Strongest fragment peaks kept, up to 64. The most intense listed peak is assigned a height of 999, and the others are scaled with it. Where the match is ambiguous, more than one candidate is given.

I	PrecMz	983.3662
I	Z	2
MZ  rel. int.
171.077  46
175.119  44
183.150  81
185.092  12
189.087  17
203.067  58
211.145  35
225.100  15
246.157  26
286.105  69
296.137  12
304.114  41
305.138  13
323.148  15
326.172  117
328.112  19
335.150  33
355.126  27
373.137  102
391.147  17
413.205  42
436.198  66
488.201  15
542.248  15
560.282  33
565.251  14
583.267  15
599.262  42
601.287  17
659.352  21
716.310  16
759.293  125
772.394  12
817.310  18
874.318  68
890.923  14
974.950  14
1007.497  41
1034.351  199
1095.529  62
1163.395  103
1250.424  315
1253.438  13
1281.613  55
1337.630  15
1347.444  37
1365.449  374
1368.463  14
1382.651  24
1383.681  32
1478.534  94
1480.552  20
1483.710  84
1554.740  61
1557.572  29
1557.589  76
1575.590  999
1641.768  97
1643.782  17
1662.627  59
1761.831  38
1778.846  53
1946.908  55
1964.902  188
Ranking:
* SDTSPLDSEC(cam)DC(cam)YTC(cam)R, 99%
Mods: carbamidomethylation on C10, carbamidomethylation on C12 and carbamidomethylation on C15 | Chemical formula: C75H116N22O34S3 | Intensity explained: 73% | Bond coverage: 14 of 15 | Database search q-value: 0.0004 | From protein: Queuine tRNA-ribosyltransferase (tgt, A0ABD0BTG4) | Organism: Enterobacter cloacae | Neutral mass: 1964.718 Da
Fragment assignments: y1 = 175.119, y2 = 335.150, y3 = 436.198, y4 = 599.262, y5 = 759.293, y6 = 874.318, y7 = 1034.351, y8 = 1163.395, y9 = 1250.424, y10 = 1365.449, y11 = 1478.534, y12 = 1575.590, y13 = 1662.627, b2 = 203.067, b3 = 304.114, b4 = 391.147, b5 = 488.201, b6 = 601.287, b7 = 716.310, y10-H2O = 1347.444, y12-H2O = 1557.572, b3-H2O = 286.105, b4-H2O = 373.137, internal-TS-H2O = 171.077, internal-PL-CO = 183.150, internal-SP = 185.092, internal-TS = 189.087, internal-PL = 211.145, internal-PLD = 326.172, internal-SPLD = 413.205, internal-PLDSE = 542.248

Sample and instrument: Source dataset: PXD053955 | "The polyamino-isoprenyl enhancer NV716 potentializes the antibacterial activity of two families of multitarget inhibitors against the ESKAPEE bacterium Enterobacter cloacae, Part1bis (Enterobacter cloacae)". Sample: Enterobacter cloacae. Experimental condition: strain: ATCC 23355; material: cell lysate; extract: streptavidin enrichment of click-labelled proteins. Digested with trypsin. The peptides were measured on Q Exactive Plus. Peaks come from MaxQuant's processed lists, in which most multiply charged fragments are given as 1+.